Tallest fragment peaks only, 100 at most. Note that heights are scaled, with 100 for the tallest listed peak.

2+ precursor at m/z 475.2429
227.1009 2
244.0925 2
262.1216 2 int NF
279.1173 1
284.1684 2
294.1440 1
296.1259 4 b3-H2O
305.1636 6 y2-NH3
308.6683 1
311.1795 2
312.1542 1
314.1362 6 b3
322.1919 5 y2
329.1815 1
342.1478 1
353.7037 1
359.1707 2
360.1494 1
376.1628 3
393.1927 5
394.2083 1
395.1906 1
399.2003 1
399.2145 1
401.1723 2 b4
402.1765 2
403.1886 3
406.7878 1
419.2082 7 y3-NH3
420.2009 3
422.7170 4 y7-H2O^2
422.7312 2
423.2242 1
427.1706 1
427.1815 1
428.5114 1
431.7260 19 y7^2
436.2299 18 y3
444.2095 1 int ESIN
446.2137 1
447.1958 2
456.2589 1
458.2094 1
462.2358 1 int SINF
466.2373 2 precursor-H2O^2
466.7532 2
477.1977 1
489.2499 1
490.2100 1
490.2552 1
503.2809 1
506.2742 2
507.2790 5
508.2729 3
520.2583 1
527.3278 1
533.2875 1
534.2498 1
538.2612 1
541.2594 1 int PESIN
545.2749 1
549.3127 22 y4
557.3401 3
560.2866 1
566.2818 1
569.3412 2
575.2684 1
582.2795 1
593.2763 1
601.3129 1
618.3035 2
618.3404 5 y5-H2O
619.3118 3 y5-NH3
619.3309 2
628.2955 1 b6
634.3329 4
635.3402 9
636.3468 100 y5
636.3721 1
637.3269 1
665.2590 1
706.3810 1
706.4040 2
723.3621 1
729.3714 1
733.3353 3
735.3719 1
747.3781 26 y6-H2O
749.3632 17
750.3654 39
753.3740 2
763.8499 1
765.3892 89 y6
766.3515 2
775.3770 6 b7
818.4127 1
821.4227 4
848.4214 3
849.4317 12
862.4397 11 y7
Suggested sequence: SPESINFR
Probability: 99%
Lower-ranked matches: none close
Monoisotopic mass: 948.4665 Da; Mass error: +5.0 ppm; Explained intensity: 62%; Bond coverage: 7 of 7; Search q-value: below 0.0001; Protein: Protein-tyrosine kinase 2-beta (PTK2B, Q14289); Position in protein: 593-600; Observed mass: 948.471 Da; Peptide ends: one end was not made by the enzyme; Order taken from the database: none

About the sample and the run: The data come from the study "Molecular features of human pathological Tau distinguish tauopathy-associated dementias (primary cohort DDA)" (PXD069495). organism=Homo sapiens. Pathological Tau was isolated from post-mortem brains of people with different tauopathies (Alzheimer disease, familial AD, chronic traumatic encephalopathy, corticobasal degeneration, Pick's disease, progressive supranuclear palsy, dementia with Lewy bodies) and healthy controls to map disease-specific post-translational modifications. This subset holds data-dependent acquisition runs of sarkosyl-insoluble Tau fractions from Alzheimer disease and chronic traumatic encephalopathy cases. Sample conditions: material: cerebral cortex; clinical group: chronic traumatic encephalopathy; extract: sarkosyl-insoluble fraction. Protease used: trypsin. Measurements were performed with timsTOF Pro as the instrument.